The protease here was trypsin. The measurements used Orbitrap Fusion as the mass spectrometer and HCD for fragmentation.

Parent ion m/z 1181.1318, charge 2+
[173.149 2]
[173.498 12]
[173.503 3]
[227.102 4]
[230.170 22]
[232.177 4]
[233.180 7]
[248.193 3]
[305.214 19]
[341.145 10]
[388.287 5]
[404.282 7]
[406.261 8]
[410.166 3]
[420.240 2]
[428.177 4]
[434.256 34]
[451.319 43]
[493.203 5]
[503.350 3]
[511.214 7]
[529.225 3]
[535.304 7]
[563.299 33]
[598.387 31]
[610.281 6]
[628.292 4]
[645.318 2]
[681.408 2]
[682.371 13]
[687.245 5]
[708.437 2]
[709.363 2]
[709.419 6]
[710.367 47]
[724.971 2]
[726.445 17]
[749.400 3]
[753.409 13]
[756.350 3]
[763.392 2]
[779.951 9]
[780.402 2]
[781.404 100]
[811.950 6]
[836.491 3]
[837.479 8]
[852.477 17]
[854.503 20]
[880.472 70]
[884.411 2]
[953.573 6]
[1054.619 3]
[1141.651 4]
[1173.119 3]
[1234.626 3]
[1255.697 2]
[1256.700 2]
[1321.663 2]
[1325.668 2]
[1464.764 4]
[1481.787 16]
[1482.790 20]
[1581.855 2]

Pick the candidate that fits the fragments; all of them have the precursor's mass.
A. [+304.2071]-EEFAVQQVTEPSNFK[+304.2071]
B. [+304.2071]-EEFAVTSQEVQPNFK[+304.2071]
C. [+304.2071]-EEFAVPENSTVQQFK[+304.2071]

Answer: C
Ion types: b and y; matched: 8 for A, 9 for B and 14 for C.

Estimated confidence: 0.99
Assignments: y1 (451.319); y2 (598.387); y3 (726.445); y4 (854.503); y5 (953.573); y6 (1054.619); y7 (1141.651); y8 (1255.697); y10 (1481.787); b1 (434.256); b2 (563.299); b3 (710.367); b4 (781.404); b5 (880.472); y3-H2O (708.437); y3-NH3 (709.419); y4-H2O (836.491); y4-NH3 (837.479); y10-NH3 (1464.764); b4-H2O (763.392); a1 (406.261); a2 (535.304); a3 (682.371); a4 (753.409); a5 (852.477); int. PE (227.102); int. PEN (341.145); int. PENS (428.177); int. PENST (529.225); int. PENSTV (628.292); intact tag (305.214); y8 isotope (1256.700); y10 isotope (1482.790)